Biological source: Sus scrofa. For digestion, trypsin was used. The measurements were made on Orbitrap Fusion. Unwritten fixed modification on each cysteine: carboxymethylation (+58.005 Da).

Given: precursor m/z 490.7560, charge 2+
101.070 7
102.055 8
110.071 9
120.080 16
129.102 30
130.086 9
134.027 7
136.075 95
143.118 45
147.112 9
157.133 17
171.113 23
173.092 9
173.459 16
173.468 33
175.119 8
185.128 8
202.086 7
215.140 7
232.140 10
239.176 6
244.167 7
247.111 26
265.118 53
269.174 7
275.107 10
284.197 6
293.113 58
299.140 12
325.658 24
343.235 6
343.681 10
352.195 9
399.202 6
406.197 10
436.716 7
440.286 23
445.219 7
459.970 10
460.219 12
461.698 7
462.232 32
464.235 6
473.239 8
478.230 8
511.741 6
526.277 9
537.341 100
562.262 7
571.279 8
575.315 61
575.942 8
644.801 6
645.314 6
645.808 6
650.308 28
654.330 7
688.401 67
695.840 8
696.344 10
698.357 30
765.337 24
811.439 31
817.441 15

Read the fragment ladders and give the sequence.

A neutral mass of 979.497 Da follows from the precursor at m/z 490.7560 with charge 2+.

The y-ion series, read from the C-terminus, with a start of 19.018 (water plus a proton):
y1 175.119: +156.101 = R
y2 232.140: +57.021 = G
y4 462.232: +230.092 = tentatively E + T, or M + V, order unknown
y5 575.315: +113.083 = L/I
y6 688.401: +113.086 = L/I
y7 817.441: +129.040 = E
Gap from the last y ion to MH+: 163.06 = Y

We read the b series from the N-terminus, starting from a proton (1.007):
b2 293.113: +292.106 = tentatively E + Y, order unknown
b3 406.197: +113.084 = L/I

That gives YELL[gap 230.092]GR; these steps do not settle the rest. L is written for L/I.

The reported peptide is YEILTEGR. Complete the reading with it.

TE accounts for the 230.092 gap (calc. 230.090).
Its calculated mass is 979.497 Da, and the precursor gives 979.497.

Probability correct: 99%
Peak identities: Imm-E at 102.055 | Imm-Y at 136.075 | y_1 at 175.119 | y_2 at 232.140 | a_2 at 265.118 | b_2 at 293.113 | b_3 at 406.197 | y_4 at 462.232 | y_5 at 575.315 | y_6 at 688.401 | y_7 at 817.441